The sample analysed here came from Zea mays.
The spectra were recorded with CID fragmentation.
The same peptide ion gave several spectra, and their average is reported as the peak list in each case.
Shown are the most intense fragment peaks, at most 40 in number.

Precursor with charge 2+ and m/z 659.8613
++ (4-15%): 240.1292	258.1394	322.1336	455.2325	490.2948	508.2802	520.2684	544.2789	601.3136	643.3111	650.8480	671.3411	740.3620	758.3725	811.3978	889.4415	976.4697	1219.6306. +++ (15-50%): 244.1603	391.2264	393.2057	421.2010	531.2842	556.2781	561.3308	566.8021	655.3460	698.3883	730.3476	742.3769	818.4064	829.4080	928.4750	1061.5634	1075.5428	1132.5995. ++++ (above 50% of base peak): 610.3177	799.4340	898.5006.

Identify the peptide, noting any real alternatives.
VSAYVTHAVFPK
Estimated probability: 0.99
Also possible: none close

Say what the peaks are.
y7 (799.4340), y8 (898.5006), y11++ (610.3177), b8 (829.4080), y6 (698.3883), b9 (928.4750), b10 (1075.5428), y9 (1061.5634), y10++ (566.8021), y3 (391.2264), y9++ (531.2842), b4 (421.2010), y2 (244.1603), y5 (561.3308), a4 (393.2057), y10 (1132.5995), b7 (758.3725), b3-H2O (240.1292), y11 (1219.6306), internal-SAY (322.1336), y4 (490.2948), internal-HAVF (455.2325), p-H2O++ (650.8480), b3 (258.1394), b5 (520.2684), y11-H2O++ (601.3136), b8-H2O (811.3978), b7-H2O (740.3620)

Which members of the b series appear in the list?
b3, b4, b5, b7, b8, b9 and b10.

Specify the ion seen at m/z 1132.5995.
Assignment for m/z 1132.5995: y10, i.e. the last 10 residues (AYVTHAVFPK), charge 1+.

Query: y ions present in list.
y2, y3, y4, y5, y6, y7, y8, y9, y10 and y11.